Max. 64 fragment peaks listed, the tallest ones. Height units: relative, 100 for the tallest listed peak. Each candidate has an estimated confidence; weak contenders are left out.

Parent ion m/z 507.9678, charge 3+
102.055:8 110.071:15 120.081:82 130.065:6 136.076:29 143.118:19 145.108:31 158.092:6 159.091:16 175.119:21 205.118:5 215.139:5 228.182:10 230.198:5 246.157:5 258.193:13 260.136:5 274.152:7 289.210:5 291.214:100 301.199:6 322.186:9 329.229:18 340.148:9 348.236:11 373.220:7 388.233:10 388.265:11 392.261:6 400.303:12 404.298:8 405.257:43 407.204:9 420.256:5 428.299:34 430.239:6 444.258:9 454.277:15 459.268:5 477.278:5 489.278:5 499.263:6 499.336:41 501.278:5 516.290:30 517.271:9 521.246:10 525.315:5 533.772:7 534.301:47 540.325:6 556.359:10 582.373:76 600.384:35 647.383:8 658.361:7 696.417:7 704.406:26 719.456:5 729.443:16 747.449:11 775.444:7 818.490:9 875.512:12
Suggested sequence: (itraq4)-LAVATFAGIENK(itraq4)
Confidence: 99%
PTMs: an iTRAQ 4-plex tag on the N-terminus and an iTRAQ 4-plex tag on K12
Calculated monoisotopic mass: 1520.8806 Da
Explained intensity: 67%
Cleavages seen: 11 of 11
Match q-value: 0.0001
Protein: Electrogenic aspartate/glutamate antiporter SLC25A13, mitochondrial (Slc25a13, Q9QXX4)
Taxon: Mus musculus
Stretches of unproven order: none
Labelled peaks: imm E 102.06, imm F 120.08, whole tag 145.11, a_1 230.20, b_1 258.19, y_1 291.21, b_2 329.23, y_2-NH3 388.23, a_3 400.30, y_2 405.26, b_3 428.30, b_4 499.34, y_3-H2O 516.29, y_3-NH3 517.27, y_3 534.30, b_5-H2O 582.37, b_5 600.38, y_4 647.38, y_5 704.41, a_6 719.46, b_6-H2O 729.44, b_6 747.45, y_6 775.44, b_7 818.49, b_8 875.51

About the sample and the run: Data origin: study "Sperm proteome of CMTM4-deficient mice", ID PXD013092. Biological source: Mus musculus. Cleavage enzyme: trypsin. Spectra from Q Exactive.